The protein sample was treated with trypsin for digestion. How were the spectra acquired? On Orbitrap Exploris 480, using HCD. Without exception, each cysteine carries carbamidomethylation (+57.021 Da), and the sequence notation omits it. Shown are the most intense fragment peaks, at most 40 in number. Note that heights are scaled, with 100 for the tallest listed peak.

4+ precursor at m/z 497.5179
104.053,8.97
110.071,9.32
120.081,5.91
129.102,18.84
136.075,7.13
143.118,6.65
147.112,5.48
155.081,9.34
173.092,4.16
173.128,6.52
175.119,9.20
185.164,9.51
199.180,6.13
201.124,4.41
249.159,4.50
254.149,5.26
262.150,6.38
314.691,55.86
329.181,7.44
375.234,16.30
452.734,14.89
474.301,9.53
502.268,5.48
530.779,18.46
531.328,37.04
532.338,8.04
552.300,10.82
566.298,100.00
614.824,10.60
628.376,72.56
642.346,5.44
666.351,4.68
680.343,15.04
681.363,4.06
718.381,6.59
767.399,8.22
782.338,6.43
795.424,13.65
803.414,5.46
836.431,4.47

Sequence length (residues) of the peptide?
20 residues.

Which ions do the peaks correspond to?
175.12  y1 +R
262.15  y2 +S
375.23  y3 +I
474.30  y4 +V
531.33  y5 +G
628.38  y6 +P
314.69  y6(2+)
329.18  b3 +KAE
767.40  b8
452.73  b9(2+) +H
502.27  b10(2+) +V
530.78  b11(2+) +G
566.30  b12(2+) +A
614.82  b13(2+) +P
680.34  b14(2+) +M
155.08  int(PG)
173.13  int(IS-28)
201.12  int(IS)
254.15  int(PGV)
104.05  imm M
110.07  imm H

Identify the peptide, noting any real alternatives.
KAEPGNAVHVGAPMPGVISR
Confidence in the match: confident, 99%

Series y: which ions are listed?
y1, y2, y3, y4, y5 and y6.

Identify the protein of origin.
Pyruvate carboxylase (RL4638, Q1MAB7, Rhizobium johnstonii), residues 1078 to 1097; it is shared, with other genes numbering 10.

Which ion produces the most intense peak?
m/z 566.298 represents b12(2+), namely the first 12 residues (KAEPGNAVHVGA), charge 2+.